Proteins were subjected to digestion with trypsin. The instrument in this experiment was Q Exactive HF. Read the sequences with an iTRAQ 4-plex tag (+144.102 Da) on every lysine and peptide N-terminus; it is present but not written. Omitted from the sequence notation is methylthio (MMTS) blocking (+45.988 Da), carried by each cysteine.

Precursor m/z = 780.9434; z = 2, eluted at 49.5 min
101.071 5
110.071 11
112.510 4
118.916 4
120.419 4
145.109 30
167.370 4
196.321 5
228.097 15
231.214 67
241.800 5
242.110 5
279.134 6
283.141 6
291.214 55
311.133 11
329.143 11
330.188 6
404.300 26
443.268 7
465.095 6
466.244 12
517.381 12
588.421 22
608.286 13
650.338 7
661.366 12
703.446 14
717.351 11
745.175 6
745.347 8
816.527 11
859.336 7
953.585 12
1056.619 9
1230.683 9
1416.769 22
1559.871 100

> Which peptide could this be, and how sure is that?
WYNHIDALLK
ID confidence: high
Could also be: none

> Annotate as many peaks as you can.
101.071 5 ?
110.071 11 immonium H
112.510 4 ?
118.916 4 ?
120.419 4 ?
145.109 30 intact tag
167.370 4 ?
196.321 5 ?
228.097 15 ?
231.214 67 ?
241.800 5 ?
242.110 5 ?
279.134 6 ?
283.141 6 ?
291.214 55 y1
311.133 11 ?
329.143 11 ?
330.188 6 ?
404.300 26 y2
443.268 7 ?
465.095 6 ?
466.244 12 ?
517.381 12 y3
588.421 22 y4
608.286 13 b3
650.338 7 ?
661.366 12 ?
703.446 14 y5
717.351 11 a4
745.175 6 ?
745.347 8 b4
816.527 11 y6
859.336 7 ?
953.585 12 y7
1056.619 9 ?
1230.683 9 y9
1416.769 22 ?
1559.871 100 ?

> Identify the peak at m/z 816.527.
m/z 816.527 corresponds to y6, i.e. the last 6 residues (IDALLK), charge 1+.

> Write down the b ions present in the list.
b3 and b4.

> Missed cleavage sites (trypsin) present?
No, none.